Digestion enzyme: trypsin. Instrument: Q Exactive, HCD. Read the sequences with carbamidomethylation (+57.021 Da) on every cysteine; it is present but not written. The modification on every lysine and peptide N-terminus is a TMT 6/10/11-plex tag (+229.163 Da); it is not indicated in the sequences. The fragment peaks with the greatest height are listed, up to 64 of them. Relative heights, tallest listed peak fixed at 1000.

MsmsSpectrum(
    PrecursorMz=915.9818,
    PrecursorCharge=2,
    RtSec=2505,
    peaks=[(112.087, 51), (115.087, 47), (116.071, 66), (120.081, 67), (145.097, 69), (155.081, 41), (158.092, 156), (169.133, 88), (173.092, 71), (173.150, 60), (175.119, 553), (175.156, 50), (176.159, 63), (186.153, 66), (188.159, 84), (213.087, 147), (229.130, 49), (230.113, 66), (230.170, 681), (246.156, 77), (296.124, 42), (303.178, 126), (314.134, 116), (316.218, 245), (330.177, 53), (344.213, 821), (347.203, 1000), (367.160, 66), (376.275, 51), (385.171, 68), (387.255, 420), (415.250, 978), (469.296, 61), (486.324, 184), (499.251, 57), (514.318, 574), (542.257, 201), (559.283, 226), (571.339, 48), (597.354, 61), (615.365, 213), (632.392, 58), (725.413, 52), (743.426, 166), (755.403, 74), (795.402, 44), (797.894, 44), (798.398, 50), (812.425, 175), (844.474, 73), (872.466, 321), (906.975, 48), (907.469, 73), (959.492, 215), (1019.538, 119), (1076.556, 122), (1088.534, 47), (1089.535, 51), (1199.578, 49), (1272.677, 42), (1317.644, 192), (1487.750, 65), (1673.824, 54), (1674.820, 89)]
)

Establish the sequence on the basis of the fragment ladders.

The precursor has m/z 915.9818 and charge 2+, which gives a neutral mass of 1829.949 Da.

y ladder, starting at 19.018 for water plus a proton, read from the C-terminus:
y1 175.119: +156.101 = R
y2 246.156: +71.037 = A
y3 347.203: +101.047 = T
y5 559.283: +212.080 = a gap consistent with D + P
y7 755.403: +196.120 = a gap consistent with P + V
y8 812.425: +57.022 = G
y9 959.492: +147.067 = F
y10 1088.534: +129.042 = E
y12 1317.644: +229.110 = a gap consistent with Q + T
y14 1487.750: +170.106 = a gap consistent with A + V, or G + L/I
Between the last y ion and the whole peptide (MH+): 343.21 = N with the terminal +229.16

b ions: N-terminus first, starting mass one proton (1.007):
b1 344.213: +343.206 = N with the terminal +229.16
b2 415.250: +71.037 = A
b3 514.318: +99.068 = V
b4 615.365: +101.047 = T
b5 743.426: +128.061 = Q
b6 872.466: +129.040 = E
b7 1019.538: +147.072 = F
b8 1076.556: +57.018 = G
b10 1272.677: +196.121 = a gap consistent with P + V

So far the sequence reads NAVTQEFG(196.121 Da)(212.080 Da)TAR, with masses in place of the unread parts.

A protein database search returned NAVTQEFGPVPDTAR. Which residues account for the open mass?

196.121: PV, 196.121 by calculation
212.080: PD, 212.080 by calculation
Total: 1829.947 Da calculated, 1829.949 Da from the precursor.

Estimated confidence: 99%
Fragment ions:
| m/z | ion |
|---|---|
| 347.203 | y3 |
| 415.250 | b2 |
| 344.213 | b1 |
| 230.170 | intact tag |
| 514.318 | b3 |
| 175.119 | y1 |
| 387.255 | a2 |
| 872.466 | b6 |
| 316.218 | a1 |
| 559.283 | y5 |
| 959.492 | y9 |
| 615.365 | b4 |
| 542.257 | y5-NH3 |
| 1317.644 | y12 |
| 486.324 | a3 |
| 812.425 | y8 |
| 743.426 | b5 |
| 158.092 | y1-NH3 |
| 213.087 | int. PD |
| 1076.556 | b8 |
| 1019.538 | b7 |
| 314.134 | int. PDT |
| 246.156 | y2 |
| 755.403 | y7 |
| 907.469 | precursor-NH3²⁺ |
| 844.474 | a6 |
| 173.092 | int. TA |
| 145.097 | int. TA-CO |
| 385.171 | int. PDTA |
| 120.081 | imm. F |
| 230.113 | int. TQ |
| 1487.750 | y14 |
| 597.354 | b4-H2O |
| 330.177 | y3-NH3 |
| 725.413 | b5-H2O |
| 112.087 | imm. R-NH3 |
| 1089.535 | y10 isotope |
| 229.130 | y2-NH3 |
| 1199.578 | y11-NH3 |
| 906.975 | precursor-H2O²⁺ |
| 1088.534 | y10 |
| 795.402 | y8-NH3 |
| 296.124 | int. PDT-H2O |
| 1272.677 | b10 |
| 155.081 | int. GP |